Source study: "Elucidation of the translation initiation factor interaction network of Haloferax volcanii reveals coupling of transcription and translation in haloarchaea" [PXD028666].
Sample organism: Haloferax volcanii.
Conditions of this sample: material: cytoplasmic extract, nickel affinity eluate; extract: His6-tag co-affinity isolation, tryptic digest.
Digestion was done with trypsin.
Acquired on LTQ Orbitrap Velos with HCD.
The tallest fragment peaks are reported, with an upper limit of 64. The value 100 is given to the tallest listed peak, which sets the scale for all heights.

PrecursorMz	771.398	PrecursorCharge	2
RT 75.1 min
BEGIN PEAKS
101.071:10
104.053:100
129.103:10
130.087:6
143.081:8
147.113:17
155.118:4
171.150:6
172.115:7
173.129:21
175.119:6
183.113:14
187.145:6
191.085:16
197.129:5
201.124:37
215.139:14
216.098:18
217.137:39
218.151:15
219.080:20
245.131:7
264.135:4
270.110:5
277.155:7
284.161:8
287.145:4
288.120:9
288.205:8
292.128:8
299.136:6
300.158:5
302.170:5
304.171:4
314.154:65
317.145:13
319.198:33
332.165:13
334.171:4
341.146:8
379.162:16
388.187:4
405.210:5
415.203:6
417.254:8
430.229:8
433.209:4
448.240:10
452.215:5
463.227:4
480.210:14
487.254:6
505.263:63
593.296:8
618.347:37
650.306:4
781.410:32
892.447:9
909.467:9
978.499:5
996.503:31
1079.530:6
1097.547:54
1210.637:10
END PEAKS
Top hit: LSMITSQYLGETAK
Posterior probability: 0.99
Competing matches: nothing close
PTMs: none; Calculated monoisotopic mass: 1540.7807 Da; Matched intensity: 89%; Bonds covered: 12 of 13; Measured neutral mass: 1540.781 Da; Residues the ladder does not order: L1-S2
Fragment matches: Imm-Q = 101.071 | Imm-M = 104.053 | y1-H2O+ = 129.103 | y1-NH3+ = 130.087 | y1+ = 147.113 | a2+ = 173.129 | b2-H2O+ = 183.113 | internal IT-CO = 187.145 | internal SM-CO = 191.085 | internal IT-H2O = 197.129 | b2+ = 201.124 | internal IT = 215.139 | internal SQ = 216.098 | internal MI-CO = 217.137 | y2+ = 218.151 | internal SM = 219.080 | internal MI = 245.131 | internal QY-CO = 264.135 | internal GET-H2O = 270.110 | internal YL = 277.155 | internal GET = 288.120 | internal QY = 292.128 | internal TSQ-H2O = 299.136 | internal LGE = 300.158 | y3-NH3+ = 302.170 | a3+ = 304.171 | b3-H2O+ = 314.154 | internal TSQ = 317.145 | y3+ = 319.198 | b3+ = 332.165 | internal SQY = 379.162 | y4-H2O+ = 430.229 | internal SMIT = 433.209 | y4+ = 448.240 | internal TSQY = 480.210 | y5-H2O+ = 487.254 | y5+ = 505.263 | y6+ = 618.347 | y7+ = 781.410 | y8-NH3+ = 892.447 | y8+ = 909.467 | y9-H2O+ = 978.499 | y9+ = 996.503 | y10-H2O+ = 1079.530 | y10+ = 1097.547 | y11+ = 1210.637